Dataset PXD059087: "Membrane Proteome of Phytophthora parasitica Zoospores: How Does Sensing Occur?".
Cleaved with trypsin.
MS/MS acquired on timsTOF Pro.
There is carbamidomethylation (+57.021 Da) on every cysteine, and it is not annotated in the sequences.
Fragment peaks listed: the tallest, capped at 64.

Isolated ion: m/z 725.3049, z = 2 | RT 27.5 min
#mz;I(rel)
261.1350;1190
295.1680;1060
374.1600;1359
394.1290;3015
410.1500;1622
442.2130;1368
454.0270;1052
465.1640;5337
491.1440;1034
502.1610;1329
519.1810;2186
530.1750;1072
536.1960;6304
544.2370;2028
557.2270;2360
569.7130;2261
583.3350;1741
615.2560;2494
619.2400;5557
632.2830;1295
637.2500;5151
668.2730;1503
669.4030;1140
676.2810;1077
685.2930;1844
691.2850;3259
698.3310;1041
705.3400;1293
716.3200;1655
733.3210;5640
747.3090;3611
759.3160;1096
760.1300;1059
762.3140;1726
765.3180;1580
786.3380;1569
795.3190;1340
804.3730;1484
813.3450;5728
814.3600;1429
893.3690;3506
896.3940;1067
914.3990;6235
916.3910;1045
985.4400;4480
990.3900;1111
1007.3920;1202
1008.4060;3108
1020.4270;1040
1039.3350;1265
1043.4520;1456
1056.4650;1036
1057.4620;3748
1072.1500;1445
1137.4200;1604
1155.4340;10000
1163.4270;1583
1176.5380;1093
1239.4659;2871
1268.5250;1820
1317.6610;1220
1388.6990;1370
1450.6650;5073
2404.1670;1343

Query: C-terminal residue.
Tyrosine (Y)

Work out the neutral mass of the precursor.
Result 1448.595 Da; calc: (m/z − 1.00728) × 2.

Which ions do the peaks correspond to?
1155.43	b10
536.20	b5
914.40	y7
813.35	y6
619.24	b6-H2O
465.16	b4
637.25	b6
985.44	y8
747.31	b7-H2O
893.37	b8
1008.41	b9
394.13	b3
557.23	y4
685.29	y5
1268.53	b11
1137.42	b10-H2O
765.32	b7
668.27	y5-NH3
990.39	b9-H2O
896.39	y7-H2O
295.17	y2
1056.47	y9

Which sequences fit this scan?
DDYAATQQDM[+15.9949]LY - almost certain, 99%

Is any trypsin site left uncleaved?
There are none.

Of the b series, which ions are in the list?
b3, b4, b5, b6, b7, b8, b9, b10 and b11.